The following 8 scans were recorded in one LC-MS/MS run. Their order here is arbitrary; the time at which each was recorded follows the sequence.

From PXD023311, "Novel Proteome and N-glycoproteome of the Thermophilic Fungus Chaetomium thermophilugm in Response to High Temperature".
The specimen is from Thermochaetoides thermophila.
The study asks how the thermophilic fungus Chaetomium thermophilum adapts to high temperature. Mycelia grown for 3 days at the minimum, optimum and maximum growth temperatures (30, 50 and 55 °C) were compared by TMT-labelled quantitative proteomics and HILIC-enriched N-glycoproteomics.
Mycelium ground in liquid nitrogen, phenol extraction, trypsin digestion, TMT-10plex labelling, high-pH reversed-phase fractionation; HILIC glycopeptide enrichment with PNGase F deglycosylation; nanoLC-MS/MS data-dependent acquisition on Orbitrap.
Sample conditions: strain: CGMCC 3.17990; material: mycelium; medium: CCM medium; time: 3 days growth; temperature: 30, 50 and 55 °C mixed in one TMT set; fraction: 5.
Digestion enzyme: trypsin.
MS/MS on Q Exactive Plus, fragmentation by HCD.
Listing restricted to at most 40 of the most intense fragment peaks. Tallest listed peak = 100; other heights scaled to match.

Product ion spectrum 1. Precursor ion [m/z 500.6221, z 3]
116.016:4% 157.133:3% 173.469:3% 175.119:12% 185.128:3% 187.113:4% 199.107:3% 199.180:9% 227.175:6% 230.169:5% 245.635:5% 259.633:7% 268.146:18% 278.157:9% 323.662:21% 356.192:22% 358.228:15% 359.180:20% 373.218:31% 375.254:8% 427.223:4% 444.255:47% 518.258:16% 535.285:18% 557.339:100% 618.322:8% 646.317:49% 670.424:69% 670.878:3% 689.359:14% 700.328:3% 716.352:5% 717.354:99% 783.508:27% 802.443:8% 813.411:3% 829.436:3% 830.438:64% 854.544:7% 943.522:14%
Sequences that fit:
#1 [+229.1629]-QC[+57.0215]QALILAPTR, 0.99
Peak assignments: [(557.339, "y5"), (717.354, "b4"), (670.424, "y6"), (830.438, "b5"), (646.317, "b3"), (444.255, "y4"), (373.218, "y3"), (783.508, "y7"), (356.192, "y3-NH3"), (518.258, "b2"), (358.228, "b1"), (943.522, "b6"), (689.359, "a4"), (175.119, "y1"), (199.180, "int LI-CO"), (802.443, "a5"), (618.322, "a3"), (854.544, "y8"), (227.175, "int LI"), (230.169, "whole tag"), (187.113, "y3^2"), (813.411, "b5-NH3"), (700.328, "b4-NH3"), (157.133, "int AL-CO"), (199.107, "int PT"), (185.128, "int AL")]
Eluted at 19.3 min

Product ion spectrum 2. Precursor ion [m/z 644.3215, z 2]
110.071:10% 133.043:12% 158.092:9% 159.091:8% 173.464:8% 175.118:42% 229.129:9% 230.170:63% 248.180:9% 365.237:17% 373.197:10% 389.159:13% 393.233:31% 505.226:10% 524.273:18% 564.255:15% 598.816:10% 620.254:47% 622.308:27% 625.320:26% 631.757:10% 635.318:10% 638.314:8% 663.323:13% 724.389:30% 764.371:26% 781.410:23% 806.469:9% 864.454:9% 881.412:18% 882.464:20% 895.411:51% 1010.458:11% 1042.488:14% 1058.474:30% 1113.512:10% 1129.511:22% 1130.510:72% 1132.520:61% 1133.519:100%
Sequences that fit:
#1 [+229.1629]-YMTVGTC[+57.0215]AR, 0.99
Peak assignments: [(230.170, "whole tag"), (895.411, "y8"), (175.118, "y1"), (393.233, "b1"), (724.389, "b4"), (625.320, "b3"), (764.371, "y7"), (781.410, "b5"), (882.464, "b6"), (524.273, "b2"), (365.237, "a1"), (564.255, "y5"), (1042.488, "b7"), (389.159, "y3-NH3"), (663.323, "y6"), (133.043, "imm(C(cam))"), (635.318, "parent-H2O^2"), (229.129, "y2-NH3"), (158.092, "y1-NH3"), (864.454, "b6-H2O")]
Eluted at 14.8 min

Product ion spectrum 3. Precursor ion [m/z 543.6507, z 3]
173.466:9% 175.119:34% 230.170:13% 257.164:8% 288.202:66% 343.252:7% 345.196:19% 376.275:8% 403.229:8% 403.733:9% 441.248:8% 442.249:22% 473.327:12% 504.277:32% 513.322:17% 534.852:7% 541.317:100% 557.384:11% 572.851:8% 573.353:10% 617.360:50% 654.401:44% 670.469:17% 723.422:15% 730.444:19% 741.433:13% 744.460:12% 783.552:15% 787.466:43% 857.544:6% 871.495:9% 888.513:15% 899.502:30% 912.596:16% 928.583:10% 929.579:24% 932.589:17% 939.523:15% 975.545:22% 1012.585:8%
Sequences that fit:
#1 [+229.1629]-DPVLSTGLLTDLR, 0.99
Peak assignments: [(541.317, "b3"), (288.202, "y2"), (617.360, "y5"), (654.401, "b4"), (787.466, "y7"), (175.119, "y1"), (504.277, "y4"), (899.502, "b7"), (975.545, "y9"), (442.249, "b2"), (730.444, "y6"), (345.196, "b1"), (513.322, "a3"), (723.422, "b5-H2O"), (888.513, "y8"), (230.170, "whole tag"), (741.433, "b5"), (871.495, "y8-NH3"), (403.229, "y3"), (1012.585, "b8")]
Further peaks fit a co-eluting peptide: [+229.1629]-LLTILER, charge 2, m/z 543.86; its peaks: b3 557.384, b4 670.469, y6 744.460, b5 783.552, b6 912.596
Eluted at 31.1 min

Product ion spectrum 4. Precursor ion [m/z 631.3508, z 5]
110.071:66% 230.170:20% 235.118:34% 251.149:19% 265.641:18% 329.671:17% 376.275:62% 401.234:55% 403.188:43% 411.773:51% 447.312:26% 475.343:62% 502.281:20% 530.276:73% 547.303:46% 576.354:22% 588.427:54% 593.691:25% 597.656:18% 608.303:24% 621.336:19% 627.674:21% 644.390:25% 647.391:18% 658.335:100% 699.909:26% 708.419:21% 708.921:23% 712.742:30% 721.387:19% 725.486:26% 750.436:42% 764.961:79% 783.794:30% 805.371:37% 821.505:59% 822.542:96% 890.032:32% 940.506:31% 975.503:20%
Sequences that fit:
#1 [+229.1629]-GNEQM[+15.9949]VLDELHLLQTLNHPHIVK[+229.1629], 0.99
Peak assignments: [(658.335, "b4"), (822.542, "y5"), (764.961, "y11^2"), (530.276, "b3"), (110.071, "imm(H)"), (376.275, "y1"), (475.343, "y2"), (821.505, "y12^2"), (401.234, "b2"), (588.427, "y3"), (411.773, "y5^2"), (750.436, "y17^3"), (805.371, "b5"), (235.118, "int HP"), (890.032, "y13^2"), (712.742, "y16^3"), (725.486, "y4"), (699.909, "y10-NH3^2"), (644.390, "y9^2"), (593.691, "y13^3"), (708.921, "y10^2 isotope"), (708.419, "y10^2"), (230.170, "whole tag"), (975.503, "b15-NH3^2"), (502.281, "a3"), (251.149, "int LH")]
Eluted at 28.6 min

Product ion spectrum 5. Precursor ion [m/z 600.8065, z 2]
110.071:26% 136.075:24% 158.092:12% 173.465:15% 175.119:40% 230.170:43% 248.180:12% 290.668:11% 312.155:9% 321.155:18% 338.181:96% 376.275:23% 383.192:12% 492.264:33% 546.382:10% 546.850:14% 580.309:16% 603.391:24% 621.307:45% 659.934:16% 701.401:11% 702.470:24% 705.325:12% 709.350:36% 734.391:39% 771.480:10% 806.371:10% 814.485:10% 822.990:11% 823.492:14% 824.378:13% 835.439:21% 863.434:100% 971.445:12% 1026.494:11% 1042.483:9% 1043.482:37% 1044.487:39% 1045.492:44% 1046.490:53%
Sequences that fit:
#1 [+229.1629]-FDELEYR, 0.99
Peak assignments: [(863.434, "b5"), (338.181, "y2"), (621.307, "b3"), (230.170, "whole tag"), (175.119, "y1"), (734.391, "b4"), (709.350, "y5"), (492.264, "b2"), (136.075, "imm(Y)"), (835.439, "a5"), (321.155, "y2-NH3"), (580.309, "y4"), (824.378, "y6"), (158.092, "y1-NH3"), (1026.494, "b6"), (806.371, "y6-H2O")]
Eluted at 22.4 min

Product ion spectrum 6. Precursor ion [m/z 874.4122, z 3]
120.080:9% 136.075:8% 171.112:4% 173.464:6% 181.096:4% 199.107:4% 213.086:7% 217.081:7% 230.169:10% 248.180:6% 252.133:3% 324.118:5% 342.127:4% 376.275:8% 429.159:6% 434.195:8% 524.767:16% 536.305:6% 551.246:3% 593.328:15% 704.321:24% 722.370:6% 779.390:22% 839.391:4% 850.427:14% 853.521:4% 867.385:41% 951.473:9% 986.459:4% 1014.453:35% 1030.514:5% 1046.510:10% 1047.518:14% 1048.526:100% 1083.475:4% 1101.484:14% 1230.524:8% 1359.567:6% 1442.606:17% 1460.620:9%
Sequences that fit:
#1 [+229.1629]-GEC[+57.0215]QYFSEETIPTAGEGC[+57.0215]K[+229.1629], 0.99
Peak assignments: [(1048.526, "y8"), (867.385, "b5"), (1014.453, "b6"), (704.321, "b4"), (779.390, "y5"), (1442.606, "b10-H2O"), (524.767, "y8^2"), (593.328, "y3"), (850.427, "y6"), (1101.484, "b7"), (230.169, "whole tag"), (120.080, "imm(F)"), (951.473, "y7"), (1460.620, "b10"), (136.075, "imm(Y)"), (376.275, "y1"), (1230.524, "b8"), (217.081, "int SE"), (1359.567, "b9"), (722.370, "y4"), (536.305, "y2"), (1030.514, "y8-H2O"), (181.096, "int PT-H2O"), (986.459, "a6"), (839.391, "a5"), (199.107, "int PT"), (1083.475, "b7-H2O"), (171.112, "int PT-CO")]
Eluted at 22.2 min

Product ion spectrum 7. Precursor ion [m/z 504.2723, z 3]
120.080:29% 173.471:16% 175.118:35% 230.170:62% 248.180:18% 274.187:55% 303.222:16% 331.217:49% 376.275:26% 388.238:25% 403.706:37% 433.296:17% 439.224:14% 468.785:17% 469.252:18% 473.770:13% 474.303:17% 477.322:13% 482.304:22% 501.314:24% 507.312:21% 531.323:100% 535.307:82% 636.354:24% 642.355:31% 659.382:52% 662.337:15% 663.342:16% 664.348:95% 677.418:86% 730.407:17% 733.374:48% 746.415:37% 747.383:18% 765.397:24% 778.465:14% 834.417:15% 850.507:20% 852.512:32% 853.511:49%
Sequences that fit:
#1 [+229.1629]-TGFETSQGSLVR, 0.99
Peak assignments: [(531.323, "y5"), (664.348, "b4"), (535.307, "b3"), (230.170, "whole tag"), (274.187, "y2"), (659.382, "y6"), (331.217, "b1"), (746.415, "y7"), (175.118, "y1"), (642.355, "y6-NH3"), (120.080, "imm(F)"), (388.238, "b2"), (765.397, "b5"), (636.354, "a4"), (507.312, "a3"), (747.383, "b5-H2O"), (474.303, "y4"), (303.222, "a1"), (834.417, "b6-H2O")]
Eluted at 16.7 min

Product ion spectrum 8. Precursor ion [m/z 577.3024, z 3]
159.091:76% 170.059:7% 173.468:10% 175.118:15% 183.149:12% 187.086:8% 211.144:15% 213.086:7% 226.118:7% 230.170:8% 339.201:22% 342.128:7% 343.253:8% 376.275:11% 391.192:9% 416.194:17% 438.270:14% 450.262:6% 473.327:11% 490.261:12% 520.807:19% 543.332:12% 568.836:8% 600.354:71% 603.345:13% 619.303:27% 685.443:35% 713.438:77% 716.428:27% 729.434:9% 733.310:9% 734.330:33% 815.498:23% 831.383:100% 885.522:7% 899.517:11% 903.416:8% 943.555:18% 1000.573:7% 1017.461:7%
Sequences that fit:
#1 [+229.1629]-IAEGIWPDEVSER, 0.99
Peak assignments: [(831.383, "y7"), (713.438, "b5"), (159.091, "imm(W)"), (600.354, "b4"), (685.443, "a5"), (734.330, "y6"), (619.303, "y5"), (416.194, "y7^2"), (175.118, "y1"), (490.261, "y4"), (543.332, "b3"), (899.517, "b6"), (391.192, "y3"), (230.170, "whole tag"), (343.253, "b1"), (1017.461, "y8"), (213.086, "int PD"), (342.128, "int PDE")]
Eluted at 26.8 min